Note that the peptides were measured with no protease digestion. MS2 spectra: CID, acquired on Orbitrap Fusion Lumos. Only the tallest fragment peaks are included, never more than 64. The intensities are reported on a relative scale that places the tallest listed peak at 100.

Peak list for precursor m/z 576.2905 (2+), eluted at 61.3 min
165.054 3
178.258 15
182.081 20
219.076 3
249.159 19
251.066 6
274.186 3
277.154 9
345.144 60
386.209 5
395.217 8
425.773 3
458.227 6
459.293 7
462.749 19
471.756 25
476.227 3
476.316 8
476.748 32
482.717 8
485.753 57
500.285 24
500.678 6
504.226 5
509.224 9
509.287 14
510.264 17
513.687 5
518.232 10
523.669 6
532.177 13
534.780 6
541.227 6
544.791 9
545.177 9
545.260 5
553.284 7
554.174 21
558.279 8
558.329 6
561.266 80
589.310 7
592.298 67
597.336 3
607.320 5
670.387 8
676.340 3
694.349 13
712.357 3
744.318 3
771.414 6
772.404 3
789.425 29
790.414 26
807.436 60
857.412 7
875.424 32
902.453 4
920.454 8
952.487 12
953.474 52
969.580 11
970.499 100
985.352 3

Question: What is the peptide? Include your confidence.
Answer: QLDHLSLYY
Estimated probability: 99%

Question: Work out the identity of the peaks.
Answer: 182.081 y1; 249.159 int. LY-28; 277.154 int. LY; 345.144 y2; 395.217 b7-18^2+; 458.227 y3; 476.227 b4-18; 476.748 b8-18^2+; 485.753 b8^2+; 545.260 y4; 589.310 b5-18; 607.320 b5; 676.340 b6-18; 694.349 b6; 789.425 b7-18; 790.414 b7-17; 807.436 b7; 952.487 b8-18; 953.474 b8-17; 970.499 b8

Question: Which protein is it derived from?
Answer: Electroneutral sodium bicarbonate exchanger 1 (SLC4A8, Q2Y0W8), residues 627 to 635.

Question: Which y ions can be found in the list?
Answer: y1, y2, y3 and y4.

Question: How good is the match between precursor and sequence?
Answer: +0.5 ppm, based on a calculated m/z of 576.2902.

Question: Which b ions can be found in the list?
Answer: b5, b6, b7 and b8.